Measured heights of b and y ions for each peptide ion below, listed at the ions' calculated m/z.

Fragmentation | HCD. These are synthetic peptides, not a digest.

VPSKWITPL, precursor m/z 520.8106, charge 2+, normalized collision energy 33
[132.102,1] <y(1)>
[197.128,5] <b(2)>
[229.155,100] <y(2)>
[330.202,10] <y(3)>
[412.255,3] <b(4)>
[471.276,23] <y(8)^2>
[598.335,7] <b(5)>
[711.419,5] <b(6)>
[757.461,2] <y(6)>
[812.466,14] <b(7)>
[844.493,6] <y(7)>
[941.545,5] <y(8)>

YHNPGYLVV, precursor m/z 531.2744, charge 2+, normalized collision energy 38
[118.086,29] <y(1)>
[217.155,31] <y(2)>
[256.616,1] <b(4)^2>
[285.127,3] <b(5)^2>
[301.130,93] <b(2)>
[366.659,1] <b(6)^2>
[415.172,100] <b(3)>
[512.225,1] <b(4)>
[569.247,34] <b(5)>
[732.310,66] <b(6)>
[845.394,29] <b(7)>
[944.462,1] <b(8)>

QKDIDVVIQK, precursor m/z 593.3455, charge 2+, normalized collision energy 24
[147.113,40] <y(1)>
[257.161,13] <b(2)>
[275.171,33] <y(2)>
[372.188,7] <b(3)>
[388.255,33] <y(3)>
[487.324,33] <y(4)>
[529.316,13] <y(9)^2>
[586.392,40] <y(5)>
[600.299,7] <b(5)>
[701.419,53] <y(6)>
[798.436,7] <b(7)>
[814.503,27] <y(7)>
[911.520,13] <b(8)>
[929.530,100] <y(8)>

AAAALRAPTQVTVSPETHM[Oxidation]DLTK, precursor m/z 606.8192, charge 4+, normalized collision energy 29
[143.081,98] <b(2)>
[147.113,14] <y(1)>
[214.119,54] <b(3)>
[248.160,9] <y(2)>
[285.156,12] <b(4)>
[361.245,5] <y(3)>
[361.719,4] <b(8)^2>
[380.687,5] <y(6)^2>
[398.240,5] <b(5)>
[431.210,4] <y(7)^2>
[476.271,16] <y(4)>
[525.806,7] <b(11)^2>
[544.258,100] <y(9)^2>
[576.330,11] <b(12)^2>
[587.774,82] <y(10)^2>
[600.633,7] <y(16)^3>
[623.307,5] <y(5)>
[624.312,7] <y(17)^3>
[625.378,12] <b(7)>
[637.308,30] <y(11)^2>
[676.346,12] <y(18)^3>
[687.832,61] <y(12)^2>
[714.040,25] <y(19)^3>
[737.366,43] <y(13)^2>
[737.719,34] <y(20)^3>
[760.366,14] <y(6)>
[761.398,77] <y(21)^3>
[785.078,5] <y(22)^3>
[801.396,7] <y(14)^2>
[823.478,14] <b(9)>
[861.413,12] <y(7)>
[951.537,27] <b(10)>
[990.456,5] <y(8)>
[1087.509,75] <y(9)>
[1174.541,45] <y(10)>
[1273.609,12] <y(11)>
[1374.657,7] <y(12)>

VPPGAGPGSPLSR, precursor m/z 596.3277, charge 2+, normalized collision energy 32
[197.128,9] <b(2)>
[422.240,1] <b(5)>
[472.288,1] <y(4)>
[498.267,19] <y(11)^2>
[546.793,100] <y(12)^2>
[713.394,5] <y(7)>
[770.416,6] <y(8)>
[841.453,2] <y(9)>
[898.474,6] <y(10)>
[995.527,51] <y(11)>

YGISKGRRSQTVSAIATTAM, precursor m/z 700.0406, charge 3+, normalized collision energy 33
[150.058,42] <y(1)>
[221.092,31] <b(2)>
[322.143,5] <y(3)>
[606.325,2] <b(6)>
[667.370,3] <b(12)^2>
[710.886,5] <b(13)^2>
[746.405,72] <b(14)^2>
[746.899,44] <y(14)^2>
[802.947,100] <b(15)^2>
[838.466,76] <b(16)^2>
[839.457,14] <y(16)^2>
[882.973,1] <y(17)^2>
[888.989,28] <b(17)^2>
[918.527,5] <b(8)>
[939.513,29] <y(18)^2>
[975.032,22] <b(19)^2>

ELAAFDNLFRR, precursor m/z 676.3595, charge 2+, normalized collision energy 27
[175.119,38] <y(1)>
[243.134,20] <b(2)>
[314.171,21] <b(3)>
[331.220,1] <y(2)>
[353.211,100] <y(5)^2>
[385.208,15] <b(4)>
[410.725,4] <y(6)^2>
[478.288,3] <y(3)>
[484.259,7] <y(7)^2>
[519.778,7] <y(8)^2>
[532.277,6] <b(5)>
[555.296,26] <y(9)^2>
[611.838,65] <y(10)^2>
[647.304,32] <b(6)>
[705.415,77] <y(5)>
[820.442,5] <y(6)>
[967.511,4] <y(7)>
[1038.548,4] <y(8)>
[1109.585,4] <y(9)>
[1177.600,18] <b(10)>

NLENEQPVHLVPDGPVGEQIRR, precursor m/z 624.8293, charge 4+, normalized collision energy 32
[175.119,11] <y(1)>
[228.134,17] <b(2)>
[286.685,3] <y(4)^2>
[357.177,10] <b(3)>
[506.288,100] <y(9)^2>
[524.958,11] <y(14)^3>
[563.802,4] <y(10)^2>
[590.332,19] <y(16)^3>
[612.328,54] <y(11)^2>
[661.862,19] <y(12)^2>
[676.032,7] <y(18)^3>
[714.047,26] <y(19)^3>
[718.404,28] <y(13)^2>
[757.061,25] <y(20)^3>
[758.427,6] <y(6)>
[786.934,27] <y(14)^2>
[794.756,3] <y(21)^3>
[836.468,8] <y(15)^2>
[884.995,69] <y(16)^2>
[949.024,6] <y(17)^2>
[1011.569,14] <y(9)>
[1013.545,4] <y(18)^2>

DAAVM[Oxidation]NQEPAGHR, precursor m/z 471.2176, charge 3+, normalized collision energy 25
[175.119,6] <y(1)>
[187.071,50] <b(2)>
[258.108,31] <b(3)>
[269.148,28] <y(5)^2>
[312.178,3] <y(2)>
[357.177,5] <b(4)>
[369.199,11] <y(3)>
[440.236,7] <y(4)>
[454.720,9] <y(8)^2>
[504.212,3] <b(5)>
[528.238,65] <y(9)^2>
[537.289,100] <y(5)>
[577.772,46] <y(10)^2>
[613.291,60] <y(11)^2>
[618.255,5] <b(6)>
[619.267,1] <b(12)^2>
[648.809,2] <y(12)^2>
[666.332,17] <y(6)>
[746.314,5] <b(7)>
[794.390,6] <y(7)>
[875.356,2] <b(8)>
[908.433,12] <y(8)>
[1055.469,1] <y(9)>

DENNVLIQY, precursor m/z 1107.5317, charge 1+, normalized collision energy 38
[182.081,7] <y(1)>
[245.077,65] <b(2)>
[310.140,7] <y(2)>
[359.120,47] <b(3)>
[473.163,100] <b(4)>
[572.231,89] <b(5)>
[685.315,7] <b(6)>